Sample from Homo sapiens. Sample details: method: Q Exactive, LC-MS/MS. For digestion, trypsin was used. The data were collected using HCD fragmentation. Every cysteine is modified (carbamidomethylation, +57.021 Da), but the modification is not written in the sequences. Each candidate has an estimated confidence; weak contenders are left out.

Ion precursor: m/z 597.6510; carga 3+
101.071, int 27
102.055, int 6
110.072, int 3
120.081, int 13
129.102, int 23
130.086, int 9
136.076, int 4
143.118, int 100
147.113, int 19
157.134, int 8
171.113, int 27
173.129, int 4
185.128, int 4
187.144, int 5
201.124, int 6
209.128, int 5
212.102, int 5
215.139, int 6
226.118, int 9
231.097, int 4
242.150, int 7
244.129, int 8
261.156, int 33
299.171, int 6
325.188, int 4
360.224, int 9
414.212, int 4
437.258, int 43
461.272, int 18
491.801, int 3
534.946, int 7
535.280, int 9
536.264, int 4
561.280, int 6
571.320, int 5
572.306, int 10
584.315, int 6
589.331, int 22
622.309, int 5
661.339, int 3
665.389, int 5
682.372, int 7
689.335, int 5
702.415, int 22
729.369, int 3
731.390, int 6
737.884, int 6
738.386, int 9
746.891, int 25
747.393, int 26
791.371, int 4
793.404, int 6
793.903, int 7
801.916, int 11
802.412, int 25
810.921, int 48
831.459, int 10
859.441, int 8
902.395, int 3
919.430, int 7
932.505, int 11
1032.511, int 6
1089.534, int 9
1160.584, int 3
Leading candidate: GLQERFQTEIQTVNK - 0.99
PTMs: none | Elemental formula: C77H127N23O26 | Theoretical neutral mass: 1789.9323 Da | Mass error: -0.6 ppm | Matched intensity: 78% | Taxon: Homo sapiens | Observed mass: 1789.931 Da
What each peak is:
imm Q	101.071
imm E	102.055
imm F	120.081
y1-H2O	129.102
y1-NH3	130.086
a2	143.118
y1	147.113
b2	171.113
int(TV-CO)	173.129
int(TV)	201.124
int(TE)	231.097
int(LQ)	242.150
y2-NH3	244.129
y2	261.156
b3	299.171
y3	360.224
int(QER)	414.212
y4	461.272
b9-H2O²⁺	536.264
int(QERF)	561.280
y5-H2O	571.320
y5-NH3	572.306
b5	584.315
y5	589.331
y11²⁺	682.372
y6	702.415
b6	731.390
y12-H2O²⁺	737.884
y12-H2O²⁺ isotope	738.386
y12²⁺	746.891
y12²⁺ isotope	747.393
y13-H2O²⁺	801.916
y13-NH3²⁺	802.412
y13²⁺	810.921
y7	831.459
b7	859.441
y8	932.505
b9	1089.534